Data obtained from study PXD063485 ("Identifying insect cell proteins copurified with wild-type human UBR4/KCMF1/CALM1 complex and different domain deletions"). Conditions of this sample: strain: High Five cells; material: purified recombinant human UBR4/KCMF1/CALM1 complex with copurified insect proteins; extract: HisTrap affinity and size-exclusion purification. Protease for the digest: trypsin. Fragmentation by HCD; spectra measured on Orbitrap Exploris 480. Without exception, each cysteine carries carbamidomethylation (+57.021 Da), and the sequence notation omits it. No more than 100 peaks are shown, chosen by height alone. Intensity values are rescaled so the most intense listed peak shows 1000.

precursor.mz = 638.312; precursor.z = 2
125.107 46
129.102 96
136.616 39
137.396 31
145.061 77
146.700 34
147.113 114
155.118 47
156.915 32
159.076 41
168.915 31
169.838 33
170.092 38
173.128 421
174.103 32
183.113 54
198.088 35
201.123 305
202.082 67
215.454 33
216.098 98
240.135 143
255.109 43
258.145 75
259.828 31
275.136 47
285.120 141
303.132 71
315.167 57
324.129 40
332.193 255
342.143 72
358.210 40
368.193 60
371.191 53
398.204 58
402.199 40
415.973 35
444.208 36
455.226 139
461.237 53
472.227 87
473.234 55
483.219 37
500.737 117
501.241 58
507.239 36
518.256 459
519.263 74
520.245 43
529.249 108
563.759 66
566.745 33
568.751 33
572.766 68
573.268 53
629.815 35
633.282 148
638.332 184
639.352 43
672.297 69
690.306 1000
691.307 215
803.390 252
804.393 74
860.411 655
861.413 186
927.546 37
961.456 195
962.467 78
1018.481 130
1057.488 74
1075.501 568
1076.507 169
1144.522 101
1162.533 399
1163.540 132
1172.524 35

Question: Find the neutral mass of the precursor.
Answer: 1274.609 Da, calculated as (m/z − 1.00728) × 2.

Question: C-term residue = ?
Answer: It is lysine (K).

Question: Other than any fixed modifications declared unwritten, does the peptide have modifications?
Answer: No.

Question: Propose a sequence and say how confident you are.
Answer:
1. LSGGTGLGDGEGQK (confidence 0.99)

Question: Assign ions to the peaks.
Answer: 147.113 -> y1 +K, 332.193 -> y3 +GQ, 461.237 -> y4 +E, 518.256 -> y5 +G, 633.282 -> y6 +D, 690.306 -> y7 +G, 803.390 -> y8 +L, 402.199 -> y8++, 860.411 -> y9 +G, 961.456 -> y10 +T, 1018.481 -> y11 +G, 1075.501 -> y12 +G, 1162.533 -> y13 +S, 201.123 -> b2 +LS, 258.145 -> b3 +G, 315.167 -> b4 +G, 129.102 -> y1-H2O, 444.208 -> y4-NH3, 672.297 -> y7-H2O, 472.227 -> y10-H2O++, 500.737 -> y11-H2O++, 1057.488 -> y12-H2O, 529.249 -> y12-H2O++, 1144.522 -> y13-H2O, 572.766 -> y13-H2O++, 183.113 -> b2-H2O, 240.135 -> b3-H2O, 398.204 -> b5-H2O, 455.226 -> b6-H2O, 173.128 -> a2, 145.061 -> int(SG), 159.076 -> int(GT), 198.088 -> int(GGT-H2O), 202.082 -> int(SGG), 216.098 -> int(GGT), 303.132 -> int(SGGT), 501.241 -> y11-H2O++ isotope, 519.263 -> y5 isotope, 573.268 -> y13-H2O++ isotope, 691.307 -> y7 isotope, 804.393 -> y8 isotope, 861.413 -> y9 isotope, 962.467 -> y10 isotope, 1076.507 -> y12 isotope, 1163.540 -> y13 isotope

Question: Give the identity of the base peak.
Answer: That peak, m/z 690.306, is y7: the last 7 residues (GDGEGQK), charge 1+.

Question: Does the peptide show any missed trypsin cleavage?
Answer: No missed cleavages.

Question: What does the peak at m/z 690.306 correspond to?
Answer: The signal at m/z 690.306 corresponds to y7, namely the last 7 residues (GDGEGQK), charge 1+.